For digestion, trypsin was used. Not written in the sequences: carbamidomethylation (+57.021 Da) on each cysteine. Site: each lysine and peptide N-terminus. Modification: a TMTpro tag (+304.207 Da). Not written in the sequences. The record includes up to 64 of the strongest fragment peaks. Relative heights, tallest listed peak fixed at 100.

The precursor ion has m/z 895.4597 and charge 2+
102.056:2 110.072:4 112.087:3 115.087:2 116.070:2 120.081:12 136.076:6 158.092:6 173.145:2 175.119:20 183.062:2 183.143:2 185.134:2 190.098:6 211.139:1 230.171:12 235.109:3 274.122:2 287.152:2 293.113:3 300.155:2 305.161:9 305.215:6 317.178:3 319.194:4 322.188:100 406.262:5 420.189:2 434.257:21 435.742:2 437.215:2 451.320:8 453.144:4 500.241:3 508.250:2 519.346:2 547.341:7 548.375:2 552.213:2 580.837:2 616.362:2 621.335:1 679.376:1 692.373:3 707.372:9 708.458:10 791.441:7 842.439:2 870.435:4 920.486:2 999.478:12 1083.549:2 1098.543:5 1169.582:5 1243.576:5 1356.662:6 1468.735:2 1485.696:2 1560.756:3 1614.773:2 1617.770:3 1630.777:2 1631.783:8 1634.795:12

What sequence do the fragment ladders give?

The precursor appears at m/z 895.4597 with charge 2+; its neutral mass is 1788.905 Da.

y ladder from the C-terminus, baseline water + proton = 19.018:
y1 175.119: +156.101 = R
y2 322.188: +147.069 = F
y3 437.215: +115.027 = D
y4 508.250: +71.035 = A
y5 621.335: +113.085 = L/I
y6 692.373: +71.038 = A
y7 791.441: +99.068 = V
y8 920.486: +129.045 = E
y9 1083.549: +163.063 = Y
y10 1243.576: +160.027 = C(+57.02)
y11 1356.662: +113.086 = L/I
From the final y ion to the full peptide (MH+): 433.25 = E with the terminal +304.21

Beginning at a proton (1.007), read the b ions from the N-terminus:
b1 434.257: +433.250 = E with the terminal +304.21
b2 547.341: +113.084 = L/I
b3 707.372: +160.031 = C(+57.02)
b4 870.435: +163.063 = Y
b5 999.478: +129.043 = E
b6 1098.543: +99.065 = V
b7 1169.582: +71.039 = A
b? 1468.735: +299.153 = perhaps L/I + W (order unknown)
From the final b ion to the whole peptide (MH+ minus water): 303.17 = perhaps F + R (order unknown)

Result: EICYEVALADFR, 1788.904 Da (calculated). The masses do not tell L from I, so that choice is not read from the ladders.

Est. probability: 99%
Fragment matches:
y(1) +R 175.119
y(2) +F 322.188
y(3) +D 437.215
y(4) +A 508.250
y(5) +L 621.335
y(6) +A 692.373
y(7) +V 791.441
y(8) +E 920.486
y(9) +Y 1083.549
y(10) +C 1243.576
y(11) +I 1356.662
b(1) +E 434.257
b(2) +I 547.341
b(3) +C 707.372
b(4) +Y 870.435
b(5) +E 999.478
b(6) +V 1098.543
b(7) +A 1169.582
b(10) +LAD 1468.735
y(1)-NH3 158.092
y(2)-NH3 305.161
y(3)-NH3 420.189
a(1) 406.262
a(2) 519.346
a(3) 679.376
a(4) 842.439
int. IC 274.122
int. YE 293.113
int. EVA 300.155
int. CYE 453.144
int. CYEV 552.213
imm. E 102.056
imm. R-NH3 112.087
imm. F 120.081
imm. Y 136.076
whole tag 305.215